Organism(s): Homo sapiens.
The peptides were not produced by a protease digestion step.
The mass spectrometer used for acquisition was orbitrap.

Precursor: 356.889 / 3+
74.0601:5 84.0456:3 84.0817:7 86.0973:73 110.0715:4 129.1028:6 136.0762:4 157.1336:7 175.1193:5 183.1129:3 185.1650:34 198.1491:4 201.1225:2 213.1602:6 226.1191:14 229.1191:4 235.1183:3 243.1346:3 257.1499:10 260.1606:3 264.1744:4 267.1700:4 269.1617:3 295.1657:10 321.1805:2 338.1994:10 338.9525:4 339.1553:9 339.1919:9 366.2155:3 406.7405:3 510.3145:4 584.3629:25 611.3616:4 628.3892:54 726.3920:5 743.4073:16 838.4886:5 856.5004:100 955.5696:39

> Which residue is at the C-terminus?
R, that is, arginine.

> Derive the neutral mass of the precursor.
Computed: 1067.645 Da. Method: (m/z − 1.00728) × 3.

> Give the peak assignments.
175.12	y1 +R
264.17	y4 2+ +PRV
628.39	y5 +T
856.50	y7 +ID
955.57	y8 +V
213.16	b2 +LV
510.31	y4-NH3
611.36	y5-NH3
726.39	y6-NH3
838.49	y7-H2O
185.17	a2
201.12	int ID-CO
229.12	int ID
74.06	imm(T)
86.10	imm(L/I)

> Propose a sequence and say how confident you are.
LVIDTPRVR
Probability: 99%

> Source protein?
Chromodomain-helicase-DNA-binding protein 7 (CHD7, Q9P2D1), residues 1551 to 1559; the same sequence is also encoded elsewhere (other genes: 1).